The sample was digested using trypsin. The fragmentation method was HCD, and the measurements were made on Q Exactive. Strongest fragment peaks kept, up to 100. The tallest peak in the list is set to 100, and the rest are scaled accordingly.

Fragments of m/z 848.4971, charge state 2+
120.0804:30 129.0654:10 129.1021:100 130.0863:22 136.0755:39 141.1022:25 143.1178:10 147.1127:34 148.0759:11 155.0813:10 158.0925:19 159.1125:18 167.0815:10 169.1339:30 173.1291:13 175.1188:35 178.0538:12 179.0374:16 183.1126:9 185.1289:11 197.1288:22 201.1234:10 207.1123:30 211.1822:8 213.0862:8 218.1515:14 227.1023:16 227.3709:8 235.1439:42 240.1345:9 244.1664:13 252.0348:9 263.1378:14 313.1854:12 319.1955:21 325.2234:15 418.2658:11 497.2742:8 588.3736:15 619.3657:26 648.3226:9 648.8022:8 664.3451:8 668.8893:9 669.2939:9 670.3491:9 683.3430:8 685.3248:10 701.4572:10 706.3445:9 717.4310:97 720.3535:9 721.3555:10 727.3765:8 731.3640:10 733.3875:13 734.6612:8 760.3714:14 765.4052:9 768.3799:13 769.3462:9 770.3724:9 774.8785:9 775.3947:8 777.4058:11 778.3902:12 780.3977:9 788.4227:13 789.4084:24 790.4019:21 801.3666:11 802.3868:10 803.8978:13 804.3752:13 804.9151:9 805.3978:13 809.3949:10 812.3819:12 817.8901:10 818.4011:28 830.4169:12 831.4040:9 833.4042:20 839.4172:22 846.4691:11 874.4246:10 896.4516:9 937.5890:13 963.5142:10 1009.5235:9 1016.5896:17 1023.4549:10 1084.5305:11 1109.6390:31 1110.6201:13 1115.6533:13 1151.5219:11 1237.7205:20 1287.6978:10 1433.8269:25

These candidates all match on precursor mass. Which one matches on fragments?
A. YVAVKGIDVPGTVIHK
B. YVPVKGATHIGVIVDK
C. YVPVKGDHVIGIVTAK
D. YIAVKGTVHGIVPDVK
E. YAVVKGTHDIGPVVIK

Option: C; peptide: YVPVKGDHVIGIVTAK.

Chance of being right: 99%
Ion assignments: {"y(1)-H2O+": 129.1021, "y(1)-NH3+": 130.0863, "Y immonium": 136.0755, "y(1)+": 147.1127, "y(2)-NH3+": 201.1234, "y(2)+": 218.1515, "a(2)+": 235.1439, "b(2)+": 263.1378, "y(3)+": 319.1955, "PVK internal": 325.2234, "y(4)+": 418.2658, "PVKGD internal": 497.2742, "y(6)+": 588.3736, "y(12)++": 619.3657, "y(13)++": 668.8893, "y(7)+": 701.4572, "y(14)++": 717.4310, "b(8)+": 896.4516, "y(9)+": 937.5890, "y(11)+": 1109.6390, "y(12)+": 1237.7205, "y(14)+": 1433.8269}